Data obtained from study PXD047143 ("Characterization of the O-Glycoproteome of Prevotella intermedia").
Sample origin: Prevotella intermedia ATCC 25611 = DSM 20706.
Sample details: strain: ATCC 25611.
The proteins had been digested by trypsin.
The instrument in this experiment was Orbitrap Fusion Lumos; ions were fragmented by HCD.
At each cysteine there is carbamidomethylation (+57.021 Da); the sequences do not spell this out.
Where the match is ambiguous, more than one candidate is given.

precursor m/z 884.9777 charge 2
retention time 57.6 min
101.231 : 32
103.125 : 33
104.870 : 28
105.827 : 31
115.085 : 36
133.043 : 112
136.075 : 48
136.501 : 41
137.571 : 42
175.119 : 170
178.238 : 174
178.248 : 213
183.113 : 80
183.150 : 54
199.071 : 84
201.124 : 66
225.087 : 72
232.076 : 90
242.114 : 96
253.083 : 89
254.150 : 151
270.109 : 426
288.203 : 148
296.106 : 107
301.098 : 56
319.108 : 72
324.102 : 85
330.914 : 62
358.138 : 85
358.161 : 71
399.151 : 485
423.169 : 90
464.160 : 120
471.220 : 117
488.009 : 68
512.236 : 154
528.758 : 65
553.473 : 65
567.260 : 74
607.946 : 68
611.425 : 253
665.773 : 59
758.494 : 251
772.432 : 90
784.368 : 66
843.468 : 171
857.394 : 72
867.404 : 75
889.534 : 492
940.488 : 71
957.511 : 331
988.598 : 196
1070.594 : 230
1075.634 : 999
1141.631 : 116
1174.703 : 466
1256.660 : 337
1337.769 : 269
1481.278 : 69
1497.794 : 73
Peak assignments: 1075.634 = y9 | 889.534 = y7 | 1174.703 = y10 | 1337.769 = y11 | 611.425 = y5 | 758.494 = y6 | 988.598 = y8 | 175.119 = y1 | 254.150 = b3-H2O | 288.203 = y2 | 133.043 = immonium C(cam) | 296.106 = CY-CO internal | 423.169 = CYV internal | 232.076 = AC internal | 324.102 = CY internal | 183.113 = b2-H2O | 1497.794 = y12 | 319.108 = SAC internal | 201.124 = b2 | 301.098 = SAC-H2O internal | 136.075 = immonium Y
Best match: LSACYVSVMFPILIR
Confidence: confident
Elemental formula: C82H133N19O20S2 | Calculated mass: 1767.9416 Da | Mass error: -0.4 ppm | Matched intensity: 48% | Backbone bonds with an ion: 11 of 14 | Neutral mass: 1767.941 Da